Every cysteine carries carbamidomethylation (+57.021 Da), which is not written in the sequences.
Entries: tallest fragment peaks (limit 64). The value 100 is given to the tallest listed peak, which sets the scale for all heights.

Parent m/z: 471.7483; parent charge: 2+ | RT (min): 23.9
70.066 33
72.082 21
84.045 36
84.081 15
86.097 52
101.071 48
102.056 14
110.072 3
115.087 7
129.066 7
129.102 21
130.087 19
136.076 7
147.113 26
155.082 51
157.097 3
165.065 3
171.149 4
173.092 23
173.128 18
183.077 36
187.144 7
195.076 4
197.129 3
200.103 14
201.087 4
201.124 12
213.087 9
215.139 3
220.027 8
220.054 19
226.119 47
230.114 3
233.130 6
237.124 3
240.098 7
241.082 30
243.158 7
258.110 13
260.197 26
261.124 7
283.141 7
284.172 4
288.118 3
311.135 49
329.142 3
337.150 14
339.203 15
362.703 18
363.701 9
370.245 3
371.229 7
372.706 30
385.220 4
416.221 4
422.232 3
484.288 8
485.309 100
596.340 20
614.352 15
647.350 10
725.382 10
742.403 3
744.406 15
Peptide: EAQEPQIK
ID confidence: near certain, 99%
Next best: nothing close
Modifications: none
Molecular formula: C40H67N11O15
Mass error: +0.3 ppm
Intensity explained: 67%
Cleavages seen: 5 of 7
Species: Drosophila melanogaster
Measured neutral mass: 941.482 Da
Residues whose order the peaks leave open: E1-A2, P5-Q6
Peak identities:
70.066 33 Imm-P
72.082 21 n/a
84.045 36 Imm-E-H2O
84.081 15 Imm-K-NH3
86.097 52 Imm-L/I
101.071 48 Imm-Q
102.056 14 a1
110.072 3 n/a
115.087 7 n/a
129.066 7 n/a
129.102 21 y1-H2O
130.087 19 y1-NH3
136.076 7 n/a
147.113 26 y1
155.082 51 n/a
157.097 3 n/a
165.065 3 n/a
171.149 4 n/a
173.092 23 a2
173.128 18 n/a
183.077 36 b2-H2O
187.144 7 n/a
195.076 4 n/a
197.129 3 n/a
200.103 14 internal AQ
201.087 4 b2
201.124 12 n/a
213.087 9 n/a
215.139 3 n/a
220.027 8 n/a
220.054 19 n/a
226.119 47 internal PQ
230.114 3 internal QE-CO
233.130 6 n/a
237.124 3 n/a
240.098 7 internal QE-H2O
241.082 30 n/a
243.158 7 y4 2+
258.110 13 internal QE
260.197 26 y2
261.124 7 n/a
283.141 7 n/a
284.172 4 n/a
288.118 3 n/a
311.135 49 b3-H2O
329.142 3 b3
337.150 14 n/a
339.203 15 internal PQI
362.703 18 y6-H2O 2+
363.701 9 n/a
370.245 3 y3-H2O
371.229 7 y3-NH3
372.706 30 n/a
385.220 4 n/a
416.221 4 n/a
422.232 3 n/a
484.288 8 n/a
485.309 100 y4
596.340 20 y5-H2O
614.352 15 y5
647.350 10 n/a
725.382 10 y6-NH3
742.403 3 y6
744.406 15 n/a

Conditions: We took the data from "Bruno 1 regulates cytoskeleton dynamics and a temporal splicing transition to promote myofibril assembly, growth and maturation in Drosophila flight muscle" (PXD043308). The sample analysed here came from Drosophila melanogaster. Sample details: material: flight muscle. Enzymatic digestion was performed using trypsin. Spectra from Q Exactive HF, fragmentation method HCD.